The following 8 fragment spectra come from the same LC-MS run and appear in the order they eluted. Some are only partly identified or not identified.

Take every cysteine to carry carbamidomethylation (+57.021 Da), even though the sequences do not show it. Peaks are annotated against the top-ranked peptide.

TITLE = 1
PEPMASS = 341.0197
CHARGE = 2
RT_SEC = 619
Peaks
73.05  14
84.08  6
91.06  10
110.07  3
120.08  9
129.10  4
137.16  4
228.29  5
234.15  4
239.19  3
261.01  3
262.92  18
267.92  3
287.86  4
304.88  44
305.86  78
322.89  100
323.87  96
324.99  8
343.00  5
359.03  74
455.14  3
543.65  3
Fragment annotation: none
Proposed peptide: no peptide assigned
Observed mass: 680.025 Da

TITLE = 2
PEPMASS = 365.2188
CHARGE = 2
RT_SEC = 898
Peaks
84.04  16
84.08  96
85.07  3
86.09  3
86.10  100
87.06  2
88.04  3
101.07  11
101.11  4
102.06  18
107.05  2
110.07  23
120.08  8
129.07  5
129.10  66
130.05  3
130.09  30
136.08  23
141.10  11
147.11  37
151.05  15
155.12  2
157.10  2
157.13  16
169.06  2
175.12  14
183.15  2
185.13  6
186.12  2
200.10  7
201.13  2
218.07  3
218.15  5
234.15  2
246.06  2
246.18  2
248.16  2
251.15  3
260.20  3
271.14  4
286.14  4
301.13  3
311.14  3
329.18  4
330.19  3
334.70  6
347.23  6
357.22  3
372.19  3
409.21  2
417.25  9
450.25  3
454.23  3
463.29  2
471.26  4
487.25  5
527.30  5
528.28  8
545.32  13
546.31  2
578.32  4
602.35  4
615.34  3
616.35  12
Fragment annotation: 86.10 = Imm-L/I | 84.08 = Imm-K-NH3 | 129.10 = y1-H2O | 147.11 = y1 | 130.09 = y1-NH3 | 84.04 = Imm-Q-NH3 | 157.13 = a2 | 616.35 = y6 | 101.07 = Imm-Q | 417.25 = y4 | 528.28 = y5-NH3 | 185.13 = b2 | 218.15 = y2 | 101.11 = Imm-K | 271.14 = internal-AQA | 329.18 = y3-NH3 | 201.13 = y2-NH3
Proposed peptide: LAQAQAK (prob. 85%)
Modified residues: none
Chemical formula: C31H56N10O10
Monoisotopic mass: 728.4181 Da
Observed mass: 728.423 Da
Residues whose order the peaks leave open: A4-Q5

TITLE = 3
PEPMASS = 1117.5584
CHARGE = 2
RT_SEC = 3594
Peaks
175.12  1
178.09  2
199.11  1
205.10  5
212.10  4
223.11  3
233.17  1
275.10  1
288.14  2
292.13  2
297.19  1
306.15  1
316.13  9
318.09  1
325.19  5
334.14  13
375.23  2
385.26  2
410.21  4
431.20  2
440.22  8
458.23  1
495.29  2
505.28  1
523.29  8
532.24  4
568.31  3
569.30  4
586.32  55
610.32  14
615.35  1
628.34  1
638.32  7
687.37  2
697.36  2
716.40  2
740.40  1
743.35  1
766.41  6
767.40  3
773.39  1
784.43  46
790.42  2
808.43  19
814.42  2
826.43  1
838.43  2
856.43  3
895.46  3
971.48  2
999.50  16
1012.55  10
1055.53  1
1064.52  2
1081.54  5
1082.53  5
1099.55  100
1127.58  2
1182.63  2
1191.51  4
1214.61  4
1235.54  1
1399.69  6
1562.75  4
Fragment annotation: none
Proposed peptide: none found
Observed mass: 2233.102 Da

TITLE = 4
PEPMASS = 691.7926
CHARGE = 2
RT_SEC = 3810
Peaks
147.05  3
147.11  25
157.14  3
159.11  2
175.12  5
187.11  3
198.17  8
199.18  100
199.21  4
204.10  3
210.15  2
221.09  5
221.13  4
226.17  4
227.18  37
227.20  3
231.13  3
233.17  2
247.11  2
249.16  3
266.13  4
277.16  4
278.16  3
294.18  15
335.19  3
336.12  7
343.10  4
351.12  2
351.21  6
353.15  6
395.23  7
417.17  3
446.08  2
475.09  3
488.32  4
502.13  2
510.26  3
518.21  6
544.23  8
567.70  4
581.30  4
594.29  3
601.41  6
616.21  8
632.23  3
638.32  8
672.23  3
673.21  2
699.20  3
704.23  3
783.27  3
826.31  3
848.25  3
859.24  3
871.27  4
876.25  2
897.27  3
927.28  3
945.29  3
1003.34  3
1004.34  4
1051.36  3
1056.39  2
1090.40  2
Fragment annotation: none
Proposed peptide: no peptide assigned
Observed mass: 1381.571 Da

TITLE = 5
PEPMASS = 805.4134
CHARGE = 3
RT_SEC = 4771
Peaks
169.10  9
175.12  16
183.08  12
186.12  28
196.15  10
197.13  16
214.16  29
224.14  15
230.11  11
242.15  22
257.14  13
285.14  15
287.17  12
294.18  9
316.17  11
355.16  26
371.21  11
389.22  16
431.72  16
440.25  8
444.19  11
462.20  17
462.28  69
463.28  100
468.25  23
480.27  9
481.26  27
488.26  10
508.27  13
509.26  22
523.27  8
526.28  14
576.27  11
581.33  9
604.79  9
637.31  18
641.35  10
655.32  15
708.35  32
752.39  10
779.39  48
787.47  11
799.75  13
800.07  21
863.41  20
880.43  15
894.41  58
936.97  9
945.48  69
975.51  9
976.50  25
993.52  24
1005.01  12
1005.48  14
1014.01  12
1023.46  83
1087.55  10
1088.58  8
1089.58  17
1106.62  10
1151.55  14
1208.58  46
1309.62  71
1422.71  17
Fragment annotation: none
Proposed peptide: none found
Observed mass: 2413.218 Da
A peptide near this m/z would explain some peaks: QLFHPEQLITGKEDAANNYAR/3 at m/z 805.74, with 175.12 = y1 | 242.15 = b2 | 389.22 = b3 | 526.28 = b4 | 637.31 = y5 | 708.35 = y6 | 880.43 = b7 | 894.41 = y8 | 1151.55 = y10

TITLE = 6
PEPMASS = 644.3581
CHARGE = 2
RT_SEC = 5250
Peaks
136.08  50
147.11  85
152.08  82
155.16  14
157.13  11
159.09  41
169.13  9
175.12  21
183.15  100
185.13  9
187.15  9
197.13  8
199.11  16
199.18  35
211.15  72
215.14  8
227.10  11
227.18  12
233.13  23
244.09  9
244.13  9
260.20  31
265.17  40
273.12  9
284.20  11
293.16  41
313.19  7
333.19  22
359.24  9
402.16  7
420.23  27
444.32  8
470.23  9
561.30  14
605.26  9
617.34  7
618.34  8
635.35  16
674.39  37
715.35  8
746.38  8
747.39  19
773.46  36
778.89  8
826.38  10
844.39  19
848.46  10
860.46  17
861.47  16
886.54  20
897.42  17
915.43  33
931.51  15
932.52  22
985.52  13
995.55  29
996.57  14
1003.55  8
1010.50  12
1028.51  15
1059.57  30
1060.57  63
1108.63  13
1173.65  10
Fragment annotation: 674.39 = y6 | 773.46 = y7 | 175.12 = y1 | 886.54 = y8 | 635.35 = precursor-H2O^2 | 561.30 = y5 | 273.12 = b3 | 359.24 = y3 | 402.16 = b4
Proposed peptide: TGNELVLSDLAR (prob. 85%)
Modified residues: none
Chemical formula: C54H94N16O20
Monoisotopic mass: 1286.6830 Da
Observed mass: 1286.702 Da
Residues whose order the peaks leave open: T1-N3, S8-D9, L10-A11

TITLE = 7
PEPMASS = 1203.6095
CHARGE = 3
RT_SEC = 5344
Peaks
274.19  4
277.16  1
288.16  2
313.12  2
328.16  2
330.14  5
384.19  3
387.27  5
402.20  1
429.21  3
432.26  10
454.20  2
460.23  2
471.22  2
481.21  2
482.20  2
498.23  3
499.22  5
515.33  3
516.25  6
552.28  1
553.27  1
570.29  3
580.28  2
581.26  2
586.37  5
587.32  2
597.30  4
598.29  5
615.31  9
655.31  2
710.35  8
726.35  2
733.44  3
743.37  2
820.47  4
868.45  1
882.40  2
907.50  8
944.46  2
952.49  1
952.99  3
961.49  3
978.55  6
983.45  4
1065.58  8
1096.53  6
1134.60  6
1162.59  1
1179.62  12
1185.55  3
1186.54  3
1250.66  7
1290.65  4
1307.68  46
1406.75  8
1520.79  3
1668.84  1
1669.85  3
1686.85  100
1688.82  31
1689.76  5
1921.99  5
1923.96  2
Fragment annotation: none
Proposed peptide: none found
Observed mass: 3607.807 Da

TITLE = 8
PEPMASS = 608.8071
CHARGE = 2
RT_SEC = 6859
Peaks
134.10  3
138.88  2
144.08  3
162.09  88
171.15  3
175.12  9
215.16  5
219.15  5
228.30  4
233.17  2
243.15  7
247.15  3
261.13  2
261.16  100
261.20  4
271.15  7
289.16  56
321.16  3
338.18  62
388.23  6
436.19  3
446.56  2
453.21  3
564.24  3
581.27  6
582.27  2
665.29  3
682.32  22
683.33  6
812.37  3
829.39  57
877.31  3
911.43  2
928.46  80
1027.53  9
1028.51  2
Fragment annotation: none
Proposed peptide: no confident match
Observed mass: 1215.600 Da

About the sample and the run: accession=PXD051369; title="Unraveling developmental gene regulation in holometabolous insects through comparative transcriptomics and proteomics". Organism: Bombyx mori. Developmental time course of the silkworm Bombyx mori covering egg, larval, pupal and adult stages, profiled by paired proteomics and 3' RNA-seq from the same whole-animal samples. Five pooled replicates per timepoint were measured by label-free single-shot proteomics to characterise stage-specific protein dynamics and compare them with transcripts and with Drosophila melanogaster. The sample: material: whole animal; time: egg, freshly laid (white); stage: egg. The proteins were cleaved with trypsin. The spectra come from Orbitrap Exploris 480, and fragmentation was by HCD.